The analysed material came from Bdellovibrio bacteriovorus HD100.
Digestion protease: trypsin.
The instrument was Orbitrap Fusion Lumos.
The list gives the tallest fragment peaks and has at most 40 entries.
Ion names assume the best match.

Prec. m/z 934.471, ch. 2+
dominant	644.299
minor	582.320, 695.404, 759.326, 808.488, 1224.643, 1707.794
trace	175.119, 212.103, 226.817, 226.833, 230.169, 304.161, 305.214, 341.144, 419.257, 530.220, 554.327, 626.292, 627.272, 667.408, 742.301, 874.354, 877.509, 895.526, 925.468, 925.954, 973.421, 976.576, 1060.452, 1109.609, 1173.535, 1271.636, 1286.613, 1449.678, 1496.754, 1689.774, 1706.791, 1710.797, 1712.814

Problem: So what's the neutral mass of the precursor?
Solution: 1866.927 Da, where the mass equals 2 times (m/z − 1.00728).

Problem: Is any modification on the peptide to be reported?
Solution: Yes, record a TMTpro tag on the N-terminus.

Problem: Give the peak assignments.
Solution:
ion	m/z
y1	175.12
y2	304.16
y5	644.30
y6	759.33
y7	874.35
y8	973.42
y9	1060.45
y10	1173.54
y11	1286.61
y12	1449.68
b1	419.26
b2	582.32
b3	695.40
b4	808.49
b5	895.53
b7	1109.61
b8	1224.64
y4-NH3	530.22
y5-H2O	626.29
y5-NH3	627.27
y6-NH3	742.30
b5-H2O	877.51
b6-H2O	976.58
a2	554.33
a3	667.41
precursor-H2O 2+	925.47
precursor-NH3 2+	925.95
int(PN)	212.10
int(PNE)	341.14
tag ion	305.21

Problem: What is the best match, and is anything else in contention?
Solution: (+304.21)-NYLISVDDPNEER (prob. 99%)

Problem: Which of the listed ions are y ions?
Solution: y1, y2, y5, y6, y7, y8, y9, y10, y11 and y12.